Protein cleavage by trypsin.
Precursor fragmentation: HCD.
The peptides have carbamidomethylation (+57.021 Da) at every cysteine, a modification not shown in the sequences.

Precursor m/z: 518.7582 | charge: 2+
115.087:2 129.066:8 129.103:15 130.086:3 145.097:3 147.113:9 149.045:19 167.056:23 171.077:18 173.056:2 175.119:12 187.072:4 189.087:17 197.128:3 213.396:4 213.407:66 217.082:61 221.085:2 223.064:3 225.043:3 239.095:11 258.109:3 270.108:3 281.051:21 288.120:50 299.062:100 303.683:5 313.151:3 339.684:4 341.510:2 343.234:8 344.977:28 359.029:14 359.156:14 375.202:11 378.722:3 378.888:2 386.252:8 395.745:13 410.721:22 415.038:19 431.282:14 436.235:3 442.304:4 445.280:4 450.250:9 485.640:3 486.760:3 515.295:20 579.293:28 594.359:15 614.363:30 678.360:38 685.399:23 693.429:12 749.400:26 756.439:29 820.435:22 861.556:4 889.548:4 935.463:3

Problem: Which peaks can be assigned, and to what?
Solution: 175.119 y1 +R | 450.250 y3 +M(ox)K | 579.293 y4 +E | 678.360 y5 +V | 339.684 y5 2+ | 749.400 y6 +A | 375.202 y6 2+ | 820.435 y7 +A | 410.721 y7 2+ | 935.463 y8 +D | 217.082 b2 +TD | 288.120 b3 +A | 359.156 b4 +A | 386.252 y3-CH4SO | 515.295 y4-CH4SO | 614.363 y5-CH4SO | 685.399 y6-CH4SO | 756.439 y7-CH4SO | 378.722 y7-CH4SO 2+ | 270.108 b3-H2O | 189.087 a2 | 486.760 precursor-CH4SO 2+ | 258.109 DAA internal

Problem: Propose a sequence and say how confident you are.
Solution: TDAAVEM(ox)KR [0.99]

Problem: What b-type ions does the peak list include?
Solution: b2, b3 and b4.

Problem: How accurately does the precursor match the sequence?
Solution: Against the calculated m/z of 518.7582, the error is 0.0 ppm.

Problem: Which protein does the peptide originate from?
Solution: Drebrin (DBN1, Q16643, Homo sapiens), residues 166 to 174.

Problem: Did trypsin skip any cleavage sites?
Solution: missed=1; after K8.